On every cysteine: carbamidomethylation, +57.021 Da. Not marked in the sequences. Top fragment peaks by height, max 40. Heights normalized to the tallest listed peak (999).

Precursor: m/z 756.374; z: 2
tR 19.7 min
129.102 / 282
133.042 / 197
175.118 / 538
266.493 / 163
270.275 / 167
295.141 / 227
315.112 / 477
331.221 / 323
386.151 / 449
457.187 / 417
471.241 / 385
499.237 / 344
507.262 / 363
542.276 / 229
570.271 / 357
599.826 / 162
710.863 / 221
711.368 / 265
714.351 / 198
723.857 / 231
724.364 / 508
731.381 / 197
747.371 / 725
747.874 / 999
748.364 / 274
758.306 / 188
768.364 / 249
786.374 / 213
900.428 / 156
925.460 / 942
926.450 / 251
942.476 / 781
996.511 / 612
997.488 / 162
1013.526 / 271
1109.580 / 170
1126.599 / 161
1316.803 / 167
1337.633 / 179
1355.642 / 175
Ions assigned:
m/z 175.118: y1
m/z 331.221: y2
m/z 731.381: y6
m/z 942.476: y8
m/z 1013.526: y9
m/z 507.262: y9^2
m/z 1126.599: y10
m/z 315.112: b3
m/z 386.151: b4
m/z 499.237: b5
m/z 570.271: b6
m/z 1337.633: b13
m/z 714.351: y6-NH3
m/z 925.460: y8-NH3
m/z 1109.580: y10-NH3
m/z 471.241: a5
m/z 542.276: a6
m/z 747.371: p-H2O^2
m/z 133.042: imm. C(cam)
m/z 747.874: p-H2O^2 iso1
Match: GPCALAPNPSSERR
Estimated probability: 0.99
Mods: only the fixed ones
Backbone bonds with an ion: 7 of 13

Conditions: Conditions of this sample: run type: standard. Fragmentation was done with HCD. The peptides are synthetic standards.